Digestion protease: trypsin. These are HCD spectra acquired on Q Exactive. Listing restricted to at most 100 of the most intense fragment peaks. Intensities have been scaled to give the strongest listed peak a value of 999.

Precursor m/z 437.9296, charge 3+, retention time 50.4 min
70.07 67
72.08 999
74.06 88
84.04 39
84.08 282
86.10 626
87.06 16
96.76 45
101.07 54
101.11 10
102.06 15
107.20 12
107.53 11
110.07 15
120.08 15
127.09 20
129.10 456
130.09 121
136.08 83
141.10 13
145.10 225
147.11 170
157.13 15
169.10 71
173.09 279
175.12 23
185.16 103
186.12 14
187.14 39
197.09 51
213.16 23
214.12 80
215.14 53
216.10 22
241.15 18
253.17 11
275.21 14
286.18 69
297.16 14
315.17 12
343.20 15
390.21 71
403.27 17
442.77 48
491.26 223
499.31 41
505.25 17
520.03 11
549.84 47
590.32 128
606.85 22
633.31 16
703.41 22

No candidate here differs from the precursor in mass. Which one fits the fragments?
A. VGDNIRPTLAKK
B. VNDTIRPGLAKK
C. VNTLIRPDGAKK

C, sequence VNTLIRPDGAKK.

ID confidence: high
Fragment annotation:
70.07,P immonium
72.08,V immonium
74.06,y(1)(2+)
84.08,K-NH3 immonium
86.10,L/I immonium
87.06,N immonium
101.11,K immonium
129.10,y(1)-H2O
130.09,y(1)-NH3
147.11,y(1)
186.12,a(2)
187.14,internal TL-CO
197.09,b(2)-NH3
214.12,b(2)
215.14,internal TL
216.10,internal NT
275.21,y(2)
297.16,b(3)-H2O
315.17,b(3)
403.27,y(4)
442.77,y(8)(2+)
499.31,y(9)(2+)
549.84,y(10)(2+)
606.85,y(11)(2+)